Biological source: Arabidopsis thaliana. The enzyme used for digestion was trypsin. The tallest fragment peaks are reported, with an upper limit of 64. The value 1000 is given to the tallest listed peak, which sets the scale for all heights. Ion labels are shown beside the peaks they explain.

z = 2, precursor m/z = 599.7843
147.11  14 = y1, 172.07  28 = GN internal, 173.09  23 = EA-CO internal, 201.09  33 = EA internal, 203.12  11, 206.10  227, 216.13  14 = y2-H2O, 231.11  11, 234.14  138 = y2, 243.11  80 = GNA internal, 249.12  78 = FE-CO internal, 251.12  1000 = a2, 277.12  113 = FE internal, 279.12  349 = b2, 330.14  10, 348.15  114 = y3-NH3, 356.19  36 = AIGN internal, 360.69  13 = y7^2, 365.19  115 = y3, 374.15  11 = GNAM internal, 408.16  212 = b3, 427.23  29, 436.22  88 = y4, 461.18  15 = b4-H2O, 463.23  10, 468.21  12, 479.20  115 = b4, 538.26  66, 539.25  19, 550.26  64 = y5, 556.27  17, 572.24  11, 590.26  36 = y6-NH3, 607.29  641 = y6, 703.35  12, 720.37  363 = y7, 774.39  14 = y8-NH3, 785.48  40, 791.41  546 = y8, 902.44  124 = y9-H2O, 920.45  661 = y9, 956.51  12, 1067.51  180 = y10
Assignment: MFEAIGNAMSK
Estimated probability: 0.99
Formula: C51H83N13O16S2
Monoisotopic mass: 1197.5522 Da
Mass error: +1.5 ppm
Cleavages seen: 10 of 10
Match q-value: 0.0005
Organism: Arabidopsis thaliana
Measured neutral mass: 1197.554 Da
Residues the ladder does not order: none